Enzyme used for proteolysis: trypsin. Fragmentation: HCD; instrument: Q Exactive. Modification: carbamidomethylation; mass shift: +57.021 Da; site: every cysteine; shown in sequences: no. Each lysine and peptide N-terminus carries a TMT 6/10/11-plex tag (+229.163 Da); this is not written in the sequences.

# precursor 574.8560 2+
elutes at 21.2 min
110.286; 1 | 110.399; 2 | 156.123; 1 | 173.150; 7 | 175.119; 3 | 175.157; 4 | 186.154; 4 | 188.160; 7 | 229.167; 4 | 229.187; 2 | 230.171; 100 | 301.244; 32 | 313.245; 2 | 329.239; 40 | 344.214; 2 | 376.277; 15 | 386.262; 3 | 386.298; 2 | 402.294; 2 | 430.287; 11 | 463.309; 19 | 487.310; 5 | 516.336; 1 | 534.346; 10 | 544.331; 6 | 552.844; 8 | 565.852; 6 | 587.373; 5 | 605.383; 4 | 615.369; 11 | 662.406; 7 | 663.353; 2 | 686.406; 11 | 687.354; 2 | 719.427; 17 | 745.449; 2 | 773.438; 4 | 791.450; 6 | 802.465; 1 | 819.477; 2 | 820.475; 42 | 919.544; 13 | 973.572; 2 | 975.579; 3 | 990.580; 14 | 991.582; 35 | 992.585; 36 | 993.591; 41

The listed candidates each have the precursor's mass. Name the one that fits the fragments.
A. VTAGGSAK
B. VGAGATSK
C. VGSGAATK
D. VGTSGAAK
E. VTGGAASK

E, sequence VTGGAASK. The b and y ion matches total 8 for A, 7 for B, 5 for C, 7 for D and 14 for E.

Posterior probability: 0.99
Peaks accounted for: tag ion (230.171) | a1 (301.244) | b1 (329.239) | y1 (376.277) | a2 (402.294) | b2 (430.287) | y2 (463.309) | b3 (487.310) | y3-H2O (516.336) | y3 (534.346) | b4 (544.331) | prec-H2O++ (565.852) | y4-H2O (587.373) | y4 (605.383) | b5 (615.369) | y5 (662.406) | b6 (686.406) | y6 (719.427) | b7 (773.438) | y7-H2O (802.465) | y7 (820.475)